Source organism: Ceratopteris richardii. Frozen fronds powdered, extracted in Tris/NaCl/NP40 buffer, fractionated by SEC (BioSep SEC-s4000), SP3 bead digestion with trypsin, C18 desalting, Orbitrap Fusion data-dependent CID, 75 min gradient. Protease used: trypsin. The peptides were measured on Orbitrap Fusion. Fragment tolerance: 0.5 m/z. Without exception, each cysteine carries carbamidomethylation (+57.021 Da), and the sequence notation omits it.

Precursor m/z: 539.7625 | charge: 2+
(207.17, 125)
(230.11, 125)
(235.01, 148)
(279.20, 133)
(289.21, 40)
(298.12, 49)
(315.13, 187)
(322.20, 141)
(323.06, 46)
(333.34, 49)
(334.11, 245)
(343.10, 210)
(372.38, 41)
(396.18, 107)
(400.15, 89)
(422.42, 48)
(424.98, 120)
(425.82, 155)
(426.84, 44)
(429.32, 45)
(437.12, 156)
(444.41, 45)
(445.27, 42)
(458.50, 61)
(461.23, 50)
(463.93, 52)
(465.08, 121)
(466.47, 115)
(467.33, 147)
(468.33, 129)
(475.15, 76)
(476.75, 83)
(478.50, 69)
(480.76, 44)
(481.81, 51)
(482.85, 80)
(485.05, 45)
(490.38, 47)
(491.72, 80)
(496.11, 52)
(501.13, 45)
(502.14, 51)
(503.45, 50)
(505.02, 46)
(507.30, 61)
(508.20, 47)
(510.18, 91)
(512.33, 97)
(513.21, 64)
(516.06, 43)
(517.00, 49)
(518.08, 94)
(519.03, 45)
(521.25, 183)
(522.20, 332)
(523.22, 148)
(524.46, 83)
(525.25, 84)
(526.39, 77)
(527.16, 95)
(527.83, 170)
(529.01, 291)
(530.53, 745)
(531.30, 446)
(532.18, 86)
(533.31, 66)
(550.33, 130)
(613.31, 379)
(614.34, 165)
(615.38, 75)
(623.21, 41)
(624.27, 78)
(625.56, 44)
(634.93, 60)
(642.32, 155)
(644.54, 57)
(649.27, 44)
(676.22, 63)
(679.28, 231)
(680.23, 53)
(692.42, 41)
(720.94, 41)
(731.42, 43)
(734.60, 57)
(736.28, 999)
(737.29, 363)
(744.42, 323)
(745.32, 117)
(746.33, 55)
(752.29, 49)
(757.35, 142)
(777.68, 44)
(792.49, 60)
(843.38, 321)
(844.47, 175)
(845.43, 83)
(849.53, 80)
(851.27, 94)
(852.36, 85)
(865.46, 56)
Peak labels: 230.11 -> b3; 315.13 -> a4; 322.20 -> y2; 343.10 -> b4; 400.15 -> b5; 437.12 -> y3; 482.85 -> y8^2+; 529.01 -> b6; 530.53 -> precursor-H2O^2+; 550.33 -> y4; 624.27 -> b7-H2O; 642.32 -> b7; 679.28 -> y5; 680.23 -> y5 M+1; 736.28 -> y6; 737.29 -> y6 M+1; 757.35 -> b8; 849.53 -> y7
Assignment: GGDIGELDFR
Match confidence: firm
Also possible: -
Theoretical neutral mass: 1077.5091 Da; Explained intensity: 35%; Bond coverage: 7 of 9; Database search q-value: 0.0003; Protein: Zeta-carotene desaturase (KP509_37G066700, A0A8T2Q9I9); Location: 188-197